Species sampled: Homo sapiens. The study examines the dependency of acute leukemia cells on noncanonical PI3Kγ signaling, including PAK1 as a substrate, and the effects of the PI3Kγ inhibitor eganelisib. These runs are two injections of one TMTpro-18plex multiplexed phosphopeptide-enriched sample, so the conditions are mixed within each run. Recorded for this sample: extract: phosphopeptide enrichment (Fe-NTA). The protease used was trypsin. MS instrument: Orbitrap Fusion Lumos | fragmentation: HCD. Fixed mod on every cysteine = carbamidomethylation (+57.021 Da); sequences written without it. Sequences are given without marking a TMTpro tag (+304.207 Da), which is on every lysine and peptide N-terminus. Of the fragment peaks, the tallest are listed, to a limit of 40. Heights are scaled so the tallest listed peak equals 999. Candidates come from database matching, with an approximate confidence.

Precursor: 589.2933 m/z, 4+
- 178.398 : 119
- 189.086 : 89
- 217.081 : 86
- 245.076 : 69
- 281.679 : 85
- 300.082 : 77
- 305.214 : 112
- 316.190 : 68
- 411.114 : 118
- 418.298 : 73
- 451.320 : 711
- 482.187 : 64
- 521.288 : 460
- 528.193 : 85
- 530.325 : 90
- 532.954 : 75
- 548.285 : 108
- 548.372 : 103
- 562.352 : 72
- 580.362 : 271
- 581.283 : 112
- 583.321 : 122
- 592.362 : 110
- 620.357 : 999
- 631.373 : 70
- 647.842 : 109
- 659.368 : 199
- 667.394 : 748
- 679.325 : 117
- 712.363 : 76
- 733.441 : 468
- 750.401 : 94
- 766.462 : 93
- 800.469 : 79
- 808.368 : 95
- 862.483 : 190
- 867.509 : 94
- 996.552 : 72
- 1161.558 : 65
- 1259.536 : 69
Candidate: SEVIEDS[Phospho]DVETVSEK (99%)
Modified residues: phosphorylation on S7 | Elemental formula: C84[13C]14H163N18[15N]4O41P | Theoretical neutral mass: 2353.1435 Da | Mass error: +0.3 ppm | Explained intensity: 70% | Bond coverage: 11 of 14 | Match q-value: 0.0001 | Residues the ladder does not order: S1-E2, D6-D8
What each peak is: 451.320 y1 | 580.362 y2 | 667.394 y3 | 766.462 y4 | 867.509 y5 | 996.552 y6 | 521.288 b2 | 620.357 b3 | 733.441 b4 | 862.483 b5 | 1259.536 b8 | 562.352 y2-H2O | 281.679 y2-H2O²⁺ | 1161.558 b8-H3PO4 | 592.362 a3 | 189.086 int. SE-CO | 217.081 int. SE | 245.076 int. ED | 305.214 cleaved tag